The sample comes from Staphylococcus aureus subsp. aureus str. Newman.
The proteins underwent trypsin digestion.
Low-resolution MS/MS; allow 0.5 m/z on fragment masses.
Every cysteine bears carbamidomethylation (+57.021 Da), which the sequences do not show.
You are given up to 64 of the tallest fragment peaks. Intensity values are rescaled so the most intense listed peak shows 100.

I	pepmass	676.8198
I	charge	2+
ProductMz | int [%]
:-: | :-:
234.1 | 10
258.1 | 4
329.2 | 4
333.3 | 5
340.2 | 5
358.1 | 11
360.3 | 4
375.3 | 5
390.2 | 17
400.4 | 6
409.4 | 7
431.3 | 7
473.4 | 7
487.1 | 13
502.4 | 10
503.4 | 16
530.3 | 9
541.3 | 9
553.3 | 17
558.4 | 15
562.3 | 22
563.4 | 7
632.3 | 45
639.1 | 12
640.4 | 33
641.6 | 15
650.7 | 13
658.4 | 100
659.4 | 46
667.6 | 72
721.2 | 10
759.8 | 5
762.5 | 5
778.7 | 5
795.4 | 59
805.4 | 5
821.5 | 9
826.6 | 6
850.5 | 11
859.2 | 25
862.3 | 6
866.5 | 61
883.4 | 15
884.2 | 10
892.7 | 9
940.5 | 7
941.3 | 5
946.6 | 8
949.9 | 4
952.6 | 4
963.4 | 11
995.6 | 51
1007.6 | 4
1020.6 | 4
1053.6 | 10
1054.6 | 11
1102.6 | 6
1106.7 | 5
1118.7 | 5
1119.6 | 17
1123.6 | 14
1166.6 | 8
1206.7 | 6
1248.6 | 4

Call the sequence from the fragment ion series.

Precursor (2+) at m/z 676.8198: neutral mass 1351.625 Da.

y ladder from the C-terminus, baseline water + proton = 19.018:
y2 234.1: +215.1 = tentatively K/Q + S, or N + T, order unknown
y3 333.3: +99.2 = V
y4 390.2: +56.9 = G
y5 503.4: +113.2 = L/I
y6 632.3: +128.9 = E
y7 795.4: +163.1 = Y
y8 866.5: +71.1 = A
y9 995.6: +129.1 = E
y10 1123.6: +128.0 = K/Q
Last y ion to whole peptide (MH+): 229.0 = tentatively D + N, or K/Q + T, order unknown

b series (read from the N-terminus; start 1.007, a proton):
b? 358.1: +357.1 = an unresolved gap
b? 487.1: +129.0 = E
b? 558.4: +71.3 = A
b? 721.2: +162.8 = Y
b? 850.5: +129.3 = E
b? 963.4: +112.9 = L/I
b? 1020.6: +57.2 = G
b? 1119.6: +99.0 = V
b? 1206.7: +87.1 = S
Step from the last b ion to MH+ less water: 127.9 = K/Q

The steps fix [gap 229.0](K/Q)EAYELGVS(K/Q), where a mass stands for residues that they leave open. L is written for L/I.

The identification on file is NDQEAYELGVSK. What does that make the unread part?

229.0 Da is ND, whose residues add up to 229.070.
Peptide mass: 1351.626 Da (calculated).

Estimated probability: 99%
Annotation:
m/z 667.6: prec-H2O++
m/z 866.5: y8
m/z 795.4: y7
m/z 995.6: y9
m/z 632.3: y6
m/z 562.3: y10++
m/z 1119.6: b10
m/z 390.2: y4
m/z 503.4: y5
m/z 558.4: b5
m/z 1123.6: y10
m/z 487.1: b4
m/z 358.1: b3
m/z 963.4: b8
m/z 850.5: b7
m/z 234.1: y2
m/z 721.2: b6
m/z 541.3: b5-NH3
m/z 530.3: a5
m/z 1102.6: b10-NH3
m/z 1206.7: b11
m/z 333.3: y3
m/z 1106.7: y10-NH3
m/z 340.2: b3-H2O
m/z 1020.6: b9